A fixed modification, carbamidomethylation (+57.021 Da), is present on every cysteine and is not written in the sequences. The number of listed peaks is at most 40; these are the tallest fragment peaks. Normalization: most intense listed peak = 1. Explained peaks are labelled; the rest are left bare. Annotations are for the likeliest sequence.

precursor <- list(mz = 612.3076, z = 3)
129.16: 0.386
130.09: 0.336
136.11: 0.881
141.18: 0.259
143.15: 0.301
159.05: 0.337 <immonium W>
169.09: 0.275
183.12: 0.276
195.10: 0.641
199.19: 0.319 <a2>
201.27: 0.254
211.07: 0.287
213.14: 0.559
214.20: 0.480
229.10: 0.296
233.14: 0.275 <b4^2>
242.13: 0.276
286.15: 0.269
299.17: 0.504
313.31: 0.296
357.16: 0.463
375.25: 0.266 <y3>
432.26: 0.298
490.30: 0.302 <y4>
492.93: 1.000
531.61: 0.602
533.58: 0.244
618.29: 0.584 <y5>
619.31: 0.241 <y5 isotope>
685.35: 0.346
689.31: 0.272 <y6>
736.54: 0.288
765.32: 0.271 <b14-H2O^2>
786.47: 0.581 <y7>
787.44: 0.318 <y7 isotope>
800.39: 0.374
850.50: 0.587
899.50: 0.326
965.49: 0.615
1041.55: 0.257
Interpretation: LLTHWDAPDPAQDSLR
ID confidence: strong, 90%
Other candidates: none
Mods: none
Formula: C81H123N23O26
Theoretical neutral mass: 1833.9010 Da
Precursor mass error: +0.0 ppm
Share of listed intensity explained: 24%
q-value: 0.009
Protein match: NUDIX hydrolase (MSMEI_1785, I7FYV7)
Protein's organism: Mycolicibacterium smegmatis
Residues whose order the peaks leave open: L1-H4, W5-D9, S14-R16

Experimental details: This sample is of Mycolicibacterium smegmatis origin. Peptides were generated by digestion with trypsin. Spectrometer: Orbitrap Fusion. Fragment m/z values are accurate only to about 0.5.